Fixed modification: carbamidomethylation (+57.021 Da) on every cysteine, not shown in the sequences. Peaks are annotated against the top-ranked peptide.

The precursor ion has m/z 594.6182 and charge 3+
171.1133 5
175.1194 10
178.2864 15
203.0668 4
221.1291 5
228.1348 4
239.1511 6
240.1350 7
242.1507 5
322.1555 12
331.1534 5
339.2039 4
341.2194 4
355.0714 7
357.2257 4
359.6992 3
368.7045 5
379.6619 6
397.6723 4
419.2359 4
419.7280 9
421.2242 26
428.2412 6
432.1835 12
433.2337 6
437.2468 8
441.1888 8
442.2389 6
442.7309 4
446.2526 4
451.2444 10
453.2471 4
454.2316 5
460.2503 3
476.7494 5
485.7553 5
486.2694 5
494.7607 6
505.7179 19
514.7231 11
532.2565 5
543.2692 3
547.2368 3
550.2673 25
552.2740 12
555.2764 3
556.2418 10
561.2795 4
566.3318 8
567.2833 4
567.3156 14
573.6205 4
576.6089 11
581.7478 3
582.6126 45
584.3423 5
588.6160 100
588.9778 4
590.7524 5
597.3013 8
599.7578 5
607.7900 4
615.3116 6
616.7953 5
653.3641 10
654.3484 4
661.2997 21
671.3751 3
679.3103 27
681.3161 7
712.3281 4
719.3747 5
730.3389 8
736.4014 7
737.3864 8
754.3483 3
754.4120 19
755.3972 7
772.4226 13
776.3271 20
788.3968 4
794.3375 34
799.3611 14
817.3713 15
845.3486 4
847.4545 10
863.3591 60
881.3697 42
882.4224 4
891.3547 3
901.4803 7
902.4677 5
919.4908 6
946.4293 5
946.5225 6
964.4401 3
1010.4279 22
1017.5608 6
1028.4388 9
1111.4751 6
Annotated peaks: 175.1194 [y1], 239.1511 [b2-H2O], 240.1350 [b2-NH3], 322.1555 [y2], 331.1534 [y5-H2O^2], 339.2039 [b3-NH3], 357.2257 [y3-CH4SO], 397.6723 [y6^2], 421.2242 [y3], 432.1835 [y7^2], 451.2444 [b8-H2O^2], 453.2471 [b4-H2O], 454.2316 [b4-NH3], 460.2503 [b8^2], 485.7553 [b9-H2O^2], 486.2694 [y4-CH4SO], 494.7607 [b9^2], 505.7179 [y8^2], 532.2565 [y4-H2O], 543.2692 [b10-H2O^2], 547.2368 [y9-H2O^2], 550.2673 [y4], 552.2740 [b10^2], 556.2418 [y9^2], 566.3318 [b5-H2O], 567.3156 [b5-NH3], 584.3423 [b5], 588.6160 [precursor-H2O^3], 590.7524 [y10-H2O^2], 599.7578 [y10^2], 607.7900 [b11-H2O^2], 615.3116 [y5-CH4SO], 616.7953 [b11^2], 653.3641 [b6-H2O], 654.3484 [b6-NH3], 661.2997 [y5-H2O], 671.3751 [b6], 679.3103 [y5], 681.3161 [b12^2], 730.3389 [y6-CH4SO], 754.3483 [y13-H2O^2], 754.4120 [b7-H2O], 755.3972 [b7-NH3], 772.4226 [b7], 776.3271 [y6-H2O], 794.3375 [y6], 799.3611 [y7-CH4SO], 845.3486 [y7-H2O], 863.3591 [y7], 901.4803 [b8-H2O], 902.4677 [b8-NH3], 919.4908 [b8], 946.4293 [y8-CH4SO], 1010.4279 [y8], 1111.4751 [y9]
Peptide: QKVDLSTFS(-h2o)DEEVM(ox)R [probable]
PTMs: dehydration on S9 and oxidation on M14; Monoisotopic mass: 1780.8302 Da; Source protein: DNA-directed RNA polymerase subunit beta (rpoB, P0A8V4); Protein's organism: Escherichia coli; Measured neutral mass: 1780.833 Da; Order taken from the database: Q1-L5

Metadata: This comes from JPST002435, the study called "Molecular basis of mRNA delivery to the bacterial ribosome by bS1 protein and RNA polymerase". organism=Escherichia coli. Protease used: trypsin. The instrument was Orbitrap Fusion Lumos, and the fragmentation method was HCD.